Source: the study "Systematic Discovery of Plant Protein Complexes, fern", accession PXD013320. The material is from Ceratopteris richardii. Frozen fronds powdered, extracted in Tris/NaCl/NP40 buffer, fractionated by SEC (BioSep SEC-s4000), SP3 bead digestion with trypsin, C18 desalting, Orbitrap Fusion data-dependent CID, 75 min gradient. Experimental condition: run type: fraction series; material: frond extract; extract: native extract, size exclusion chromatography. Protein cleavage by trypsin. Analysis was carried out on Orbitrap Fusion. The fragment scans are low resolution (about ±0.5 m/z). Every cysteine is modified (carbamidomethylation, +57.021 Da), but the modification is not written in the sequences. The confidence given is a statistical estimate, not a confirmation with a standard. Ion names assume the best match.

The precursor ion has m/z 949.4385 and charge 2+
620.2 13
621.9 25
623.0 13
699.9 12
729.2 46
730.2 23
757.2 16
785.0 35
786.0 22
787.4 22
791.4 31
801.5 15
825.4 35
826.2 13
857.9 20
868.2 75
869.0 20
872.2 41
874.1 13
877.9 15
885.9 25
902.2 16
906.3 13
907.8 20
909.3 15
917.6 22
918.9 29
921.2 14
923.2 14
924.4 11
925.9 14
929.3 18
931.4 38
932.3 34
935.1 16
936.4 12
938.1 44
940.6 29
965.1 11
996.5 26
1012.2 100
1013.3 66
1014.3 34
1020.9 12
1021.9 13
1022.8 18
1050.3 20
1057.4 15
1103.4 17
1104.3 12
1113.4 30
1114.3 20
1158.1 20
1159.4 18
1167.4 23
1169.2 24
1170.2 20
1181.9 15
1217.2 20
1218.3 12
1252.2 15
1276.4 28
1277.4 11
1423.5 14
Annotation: 729.2: y6; 1012.2: y9 +PGE; 1113.4: y10 +T; 1276.4: y11 +Y; 1423.5: y12 +F; 825.4: y14^2 +PE; 621.9: b5; 785.0: b6 +Y; 1169.2: b10; 868.2: b7-H2O; 965.1: b8-H2O; 623.0: b5 iso1; 730.2: y6 iso1; 786.0: b6 iso1; 1013.3: y9 iso1; 1114.3: y10 iso1; 1170.2: b10 iso1; 1277.4: y11 iso1
Peptide call: [Gln->pyro-Glu]-QHPEFYTPGEPSLEQR (high)
Theoretical neutral mass: 1896.8642 Da
Precursor error: -0.9 ppm
Explained intensity: 40%
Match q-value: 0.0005
Precursor neutral mass: 1896.862 Da
Order taken from the database: Q1-H2, P3-E4, P8-E10, P11-R16